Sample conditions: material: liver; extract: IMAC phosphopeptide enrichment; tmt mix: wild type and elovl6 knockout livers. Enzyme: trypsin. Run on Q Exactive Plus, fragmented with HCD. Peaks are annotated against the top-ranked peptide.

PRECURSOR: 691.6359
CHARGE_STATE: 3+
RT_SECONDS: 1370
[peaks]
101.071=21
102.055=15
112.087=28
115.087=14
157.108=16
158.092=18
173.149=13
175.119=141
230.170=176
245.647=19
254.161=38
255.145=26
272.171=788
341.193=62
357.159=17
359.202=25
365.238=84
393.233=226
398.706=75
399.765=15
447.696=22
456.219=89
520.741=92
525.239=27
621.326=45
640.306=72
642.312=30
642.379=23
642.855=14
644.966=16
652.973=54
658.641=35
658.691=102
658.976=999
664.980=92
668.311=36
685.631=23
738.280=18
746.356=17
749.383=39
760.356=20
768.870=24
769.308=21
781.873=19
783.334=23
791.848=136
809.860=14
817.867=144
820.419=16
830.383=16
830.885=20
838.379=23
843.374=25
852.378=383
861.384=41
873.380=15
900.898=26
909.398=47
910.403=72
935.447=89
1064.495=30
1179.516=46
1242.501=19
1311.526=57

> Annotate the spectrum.
175.119 [y1], 272.171 [y2], 738.280 [y6], 447.696 [y7 2+], 393.233 [b1], 621.326 [b3], 749.383 [b4], 820.419 [b5], 935.447 [b6], 1064.495 [b7], 1179.516 [b8], 668.311 [b9 2+], 760.356 [b11 2+], 817.867 [b12 2+], 157.108 [y1-H2O], 158.092 [y1-NH3], 254.161 [y2-H2O], 255.145 [y2-NH3], 341.193 [y3-H3PO4], 456.219 [y4-H3PO4], 640.306 [y6-H3PO4], 398.706 [y7-H3PO4 2+], 520.741 [y9-H3PO4 2+], 791.848 [y14-H3PO4 2+], 852.378 [b13-H3PO4 2+], 900.898 [b14-H3PO4 2+], 365.238 [a1], 658.976 [precursor-H3PO4 3+], 685.631 [precursor-H2O 3+], 357.159 [int PMQ], 101.071 [imm(Q)], 102.055 [imm(E)], 112.087 [imm(R-NH3)], 230.170 [tag ion]

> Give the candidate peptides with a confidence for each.
(tmt)-YPMQADEDRPSDS(ph)PR
Confidence: confident

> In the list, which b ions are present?
b1, b3, b4, b5, b6, b7, b8, b9, b11 and b12.

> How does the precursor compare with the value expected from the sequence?
The expected m/z is 691.6364, making the error -0.7 ppm.

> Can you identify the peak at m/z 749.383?
The peak at m/z 749.383 is assigned to b4, which represents the first 4 residues (YPMQ), charge 1+.

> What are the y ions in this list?
y1, y2, y6 and y7.